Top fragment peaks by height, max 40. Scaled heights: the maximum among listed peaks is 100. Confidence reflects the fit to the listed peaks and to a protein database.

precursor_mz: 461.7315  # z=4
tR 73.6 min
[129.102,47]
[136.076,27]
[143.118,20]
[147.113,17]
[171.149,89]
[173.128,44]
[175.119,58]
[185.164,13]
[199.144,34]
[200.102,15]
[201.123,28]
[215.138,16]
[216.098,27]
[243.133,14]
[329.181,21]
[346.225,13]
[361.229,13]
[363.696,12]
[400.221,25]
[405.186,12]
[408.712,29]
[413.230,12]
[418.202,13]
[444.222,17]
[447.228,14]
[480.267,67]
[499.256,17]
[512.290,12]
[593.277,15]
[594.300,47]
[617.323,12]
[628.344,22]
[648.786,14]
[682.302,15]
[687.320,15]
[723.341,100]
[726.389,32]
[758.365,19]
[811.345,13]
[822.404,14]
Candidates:
1. TVQALEQEQEAHPAHR: very likely
Chemical formula: C77H122N26O27; Calculated mass: 1842.8973 Da; Error: -0.2 ppm; Explained intensity: 29%; Bonds covered: 6 of 15; Precursor neutral mass: 1842.897 Da; Order not shown by the fragments: T1-V2, L5-A11, P13-H15
Labelled peaks: y4 (480.267) | y1 (175.119) | a2 (173.128) | b2 (201.123) | b4 (400.221) | b3 (329.181) | y13^2 (758.365) | y10-17^2 (593.277) | y14^2 (822.404) | y5 (617.323)

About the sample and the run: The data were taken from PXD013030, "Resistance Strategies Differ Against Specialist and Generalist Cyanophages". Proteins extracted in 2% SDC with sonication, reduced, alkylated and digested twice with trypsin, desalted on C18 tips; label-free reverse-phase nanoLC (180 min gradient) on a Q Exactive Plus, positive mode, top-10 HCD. Digest: trypsin. Fragmented using HCD.